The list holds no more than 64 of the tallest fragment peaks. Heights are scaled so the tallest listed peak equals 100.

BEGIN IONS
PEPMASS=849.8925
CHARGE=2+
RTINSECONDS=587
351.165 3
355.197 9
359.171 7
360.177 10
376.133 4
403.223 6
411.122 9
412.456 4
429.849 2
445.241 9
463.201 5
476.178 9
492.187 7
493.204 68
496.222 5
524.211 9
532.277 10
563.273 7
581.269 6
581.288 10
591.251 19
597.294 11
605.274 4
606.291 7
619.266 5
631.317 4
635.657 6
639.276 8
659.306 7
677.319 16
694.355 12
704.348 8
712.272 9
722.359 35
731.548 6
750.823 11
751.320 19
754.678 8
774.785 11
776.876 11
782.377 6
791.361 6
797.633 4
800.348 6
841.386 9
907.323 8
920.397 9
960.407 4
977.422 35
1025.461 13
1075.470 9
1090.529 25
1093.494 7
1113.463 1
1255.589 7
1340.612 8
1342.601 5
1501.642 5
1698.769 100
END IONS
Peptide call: VVC(+57.02)SYLGENALC(+57.02)E(+57.02)K (prob. 0.70)
Precursor neutral mass: 1697.770 Da
Explained peaks: 359.17: b3; 476.18: y3-NH3; 493.20: y3; 524.21: internal C(+57.02)SYL; 591.25: b5-H2O; 606.29: y4; 659.31: y5-H2O; 677.32: y5; 694.36: a6; 704.35: b6-H2O; 722.36: b6; 750.82: y12++; 751.32: y12++ M+1; 791.36: y6; 800.35: y13++; 841.39: prec-NH3++; 920.40: y7; 960.41: y8-NH3; 977.42: y8; 1075.47: b10-H2O; 1090.53: y9; 1093.49: b10; 1340.61: y11; 1698.77: prec

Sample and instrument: Organism(s): Mus musculus. Sample details: method: nanoLC-MS/MS, timsTOF Pro. Peptides were generated by digestion with trypsin.